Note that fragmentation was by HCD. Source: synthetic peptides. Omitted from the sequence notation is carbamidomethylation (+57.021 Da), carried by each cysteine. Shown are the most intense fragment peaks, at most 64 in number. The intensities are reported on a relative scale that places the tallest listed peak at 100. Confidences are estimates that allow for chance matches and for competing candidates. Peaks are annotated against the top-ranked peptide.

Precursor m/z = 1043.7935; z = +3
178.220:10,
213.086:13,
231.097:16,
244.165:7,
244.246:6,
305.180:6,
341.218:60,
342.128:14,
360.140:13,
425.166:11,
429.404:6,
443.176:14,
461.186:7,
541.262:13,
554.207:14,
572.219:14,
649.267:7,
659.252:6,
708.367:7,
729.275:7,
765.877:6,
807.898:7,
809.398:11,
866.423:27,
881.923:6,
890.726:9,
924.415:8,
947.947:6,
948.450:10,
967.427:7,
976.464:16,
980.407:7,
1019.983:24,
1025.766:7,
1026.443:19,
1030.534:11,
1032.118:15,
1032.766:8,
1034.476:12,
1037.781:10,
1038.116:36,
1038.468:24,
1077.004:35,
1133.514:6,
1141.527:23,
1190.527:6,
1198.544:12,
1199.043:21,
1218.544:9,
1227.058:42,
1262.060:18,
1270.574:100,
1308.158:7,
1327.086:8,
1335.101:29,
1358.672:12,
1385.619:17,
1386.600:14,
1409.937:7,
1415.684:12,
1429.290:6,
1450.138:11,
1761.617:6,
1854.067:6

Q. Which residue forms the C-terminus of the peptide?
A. The residue is lysine (K).

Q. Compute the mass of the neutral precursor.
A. 3128.359 Da, the result of (m/z minus 1.00728) times 3.

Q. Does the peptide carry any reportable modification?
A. Nope.

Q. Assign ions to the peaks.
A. 244.165 y2 +PK, 341.218 y3 +P, 1030.534 y10, 708.367 y13²⁺ +EQK, 765.877 y14²⁺ +D, 809.398 y15²⁺ +S, 866.423 y16²⁺ +N, 947.947 y17²⁺ +Y, 976.464 y18²⁺ +G, 1019.983 y19²⁺ +S, 1077.004 y20²⁺ +N, 1141.527 y21²⁺ +E, 1198.544 y22²⁺ +N, 1227.058 y23²⁺ +G, 1270.574 y24²⁺ +S, 1335.101 y25²⁺ +E, 1385.619 y26²⁺ +T, 1450.138 y27²⁺ +E, 231.097 b2 +ET, 360.140 b3 +E, 461.186 b4 +T, 1218.544 y23-NH3²⁺, 1262.060 y24-NH3²⁺, 213.086 b2-H2O, 342.128 b3-H2O, 443.176 b4-H2O, 572.219 b5-H2O, 659.252 b6-H2O, 1037.781 parent-H2O³⁺, 1038.116 parent-NH3³⁺, 948.450 y17²⁺+i, 1199.043 y22²⁺+i

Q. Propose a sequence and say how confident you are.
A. {"ETETESGNENSGYNSDEQKTTDTASLPPK": "99%"}

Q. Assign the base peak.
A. m/z 1270.574 represents y24²⁺, namely the last 24 residues (SGNENSGYNSDEQKTTDTASLPPK), charge 2+.

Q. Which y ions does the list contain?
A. y2, y3, y10, y13, y14, y15, y16, y17, y18, y19, y20, y21, y22, y23, y24, y25, y26 and y27.

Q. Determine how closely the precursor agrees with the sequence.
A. Using the theoretical m/z of 1043.7920, one obtains an error of +1.4 ppm.